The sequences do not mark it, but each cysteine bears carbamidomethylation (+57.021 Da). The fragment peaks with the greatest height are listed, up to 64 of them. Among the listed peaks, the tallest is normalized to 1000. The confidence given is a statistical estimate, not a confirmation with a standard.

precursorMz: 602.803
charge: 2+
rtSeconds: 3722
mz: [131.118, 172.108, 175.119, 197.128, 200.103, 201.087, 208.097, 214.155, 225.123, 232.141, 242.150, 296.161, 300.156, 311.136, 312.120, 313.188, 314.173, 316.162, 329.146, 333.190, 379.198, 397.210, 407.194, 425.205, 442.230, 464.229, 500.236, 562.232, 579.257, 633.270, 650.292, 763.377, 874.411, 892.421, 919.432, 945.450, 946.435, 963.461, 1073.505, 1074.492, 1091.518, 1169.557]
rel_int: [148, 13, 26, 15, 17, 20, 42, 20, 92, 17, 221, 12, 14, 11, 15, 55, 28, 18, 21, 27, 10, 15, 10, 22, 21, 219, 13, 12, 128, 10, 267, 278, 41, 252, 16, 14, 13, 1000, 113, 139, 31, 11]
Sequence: LQAELADMTGR
Chance of being right: 99%
Elemental formula: C49H85N15O18S
Calculated monoisotopic mass: 1203.5918 Da
Bond coverage: 10 of 10
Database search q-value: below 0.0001
Measured neutral mass: 1203.591 Da
What each peak is:
175.119: y1
232.141: y2
333.190: y3
464.229: y4
579.257: y5
650.292: y6
763.377: y7
892.421: y8
963.461: y9
1091.518: y10
242.150: b2
313.188: b3
442.230: b4
316.162: y3-NH3
562.232: y5-NH3
633.270: y6-NH3
874.411: y8-H2O
945.450: y9-H2O
946.435: y9-NH3
1073.505: y10-H2O
1074.492: y10-NH3
225.123: b2-NH3
296.161: b3-NH3
425.205: b4-NH3
214.155: a2
172.108: int(QA-CO)
200.103: int(QA)
201.087: int(AE)
300.156: int(LAD)
311.136: int(QAE-H2O)
314.173: int(AEL)
329.146: int(QAE)

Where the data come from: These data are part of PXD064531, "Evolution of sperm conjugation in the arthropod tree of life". Sample details: organism: Cuerna striata; material: spermatostyles (pooled from several males); extract: SDS-PAGE gel slice, in-gel tryptic digest; fraction: gel slice 2. The digesting enzyme was trypsin. Spectra were acquired on Orbitrap Fusion Lumos.